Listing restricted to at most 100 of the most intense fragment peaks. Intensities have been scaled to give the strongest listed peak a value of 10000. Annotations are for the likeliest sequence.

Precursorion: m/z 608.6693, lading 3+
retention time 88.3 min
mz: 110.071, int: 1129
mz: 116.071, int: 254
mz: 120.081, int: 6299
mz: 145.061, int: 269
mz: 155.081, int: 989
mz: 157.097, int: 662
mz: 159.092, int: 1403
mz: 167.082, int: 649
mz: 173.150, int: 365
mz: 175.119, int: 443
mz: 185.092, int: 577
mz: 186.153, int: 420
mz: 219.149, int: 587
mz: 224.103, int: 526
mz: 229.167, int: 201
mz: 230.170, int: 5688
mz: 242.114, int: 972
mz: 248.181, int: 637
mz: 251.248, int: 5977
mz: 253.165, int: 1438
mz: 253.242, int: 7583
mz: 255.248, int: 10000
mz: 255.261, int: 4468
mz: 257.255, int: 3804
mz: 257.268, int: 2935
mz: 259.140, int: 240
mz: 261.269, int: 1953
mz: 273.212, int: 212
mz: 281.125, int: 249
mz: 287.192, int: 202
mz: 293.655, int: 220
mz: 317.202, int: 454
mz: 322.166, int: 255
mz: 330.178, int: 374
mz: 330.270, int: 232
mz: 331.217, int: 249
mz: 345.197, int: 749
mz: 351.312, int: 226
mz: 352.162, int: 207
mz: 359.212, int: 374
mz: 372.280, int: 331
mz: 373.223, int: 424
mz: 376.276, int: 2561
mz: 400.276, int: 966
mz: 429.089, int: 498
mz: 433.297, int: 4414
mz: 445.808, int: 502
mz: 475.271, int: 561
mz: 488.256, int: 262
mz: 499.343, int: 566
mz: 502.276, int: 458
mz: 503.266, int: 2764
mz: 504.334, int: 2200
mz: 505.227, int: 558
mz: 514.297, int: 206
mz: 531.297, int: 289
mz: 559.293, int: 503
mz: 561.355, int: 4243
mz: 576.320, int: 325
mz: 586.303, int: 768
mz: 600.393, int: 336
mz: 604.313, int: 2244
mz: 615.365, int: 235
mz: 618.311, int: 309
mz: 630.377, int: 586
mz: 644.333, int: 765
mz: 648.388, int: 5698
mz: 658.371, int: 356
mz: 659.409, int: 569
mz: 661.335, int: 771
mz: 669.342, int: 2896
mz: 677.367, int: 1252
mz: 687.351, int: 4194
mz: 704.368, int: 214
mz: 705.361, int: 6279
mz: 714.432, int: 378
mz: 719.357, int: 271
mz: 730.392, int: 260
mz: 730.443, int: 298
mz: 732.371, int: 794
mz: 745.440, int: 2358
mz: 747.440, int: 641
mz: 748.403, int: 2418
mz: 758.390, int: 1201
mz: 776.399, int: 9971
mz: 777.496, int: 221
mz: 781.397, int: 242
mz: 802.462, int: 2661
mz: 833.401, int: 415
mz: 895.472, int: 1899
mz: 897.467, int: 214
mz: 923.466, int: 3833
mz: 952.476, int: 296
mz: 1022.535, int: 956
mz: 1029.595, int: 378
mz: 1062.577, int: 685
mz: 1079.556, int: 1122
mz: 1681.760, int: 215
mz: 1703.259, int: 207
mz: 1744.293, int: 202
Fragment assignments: {"y1+ +K[+229.1629]": 376.276, "y2+ +G": 433.297, "y3+ +A": 504.334, "y4+ +G": 561.355, "y5+ +S": 648.388, "y6+ +P": 745.440, "y6++": 373.223, "y7+ +G": 802.462, "b1+ +[+229.1629]-S": 317.202, "b3+ +GE": 503.266, "b4+ +T": 604.313, "b5+ +T": 705.361, "b6+ +A": 776.399, "b7+ +F": 923.466, "b8+ +V": 1022.535, "b9+ +G": 1079.556, "y5-H2O+": 630.377, "b4-H2O+": 586.303, "b5-H2O+": 687.351, "b6-H2O+": 758.390, "a3+": 475.271, "a4+": 576.320, "a5+": 677.367, "a6+": 748.403, "a7+": 895.472, "SG internal": 145.061, "GP internal": 155.081, "VG internal": 157.097, "PS-H2O internal": 167.082, "PS internal": 185.092, "GPS-H2O internal": 224.103, "GPS internal": 242.114, "imm. F": 120.081, "intact tag": 230.170}
Top hit: [+229.1629]-SGETTAFVGPSGAGK[+229.1629]
ID confidence: 0.99
Matched intensity: 56% | Cleavages seen: 13 of 14 | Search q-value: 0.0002 | Observed mass: 1822.986 Da

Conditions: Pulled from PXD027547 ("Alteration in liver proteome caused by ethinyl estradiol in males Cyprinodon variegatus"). The specimen is from Cyprinodon variegatus. Sample details: run type: fraction series; material: liver; sex: male; TMT mix: 5 ethinyl estradiol 100 ng/L pools and 5 solvent control (DMSO) pools; time: 7 days exposure. The digest was prepared with trypsin. The instrument used was LTQ Orbitrap Elite.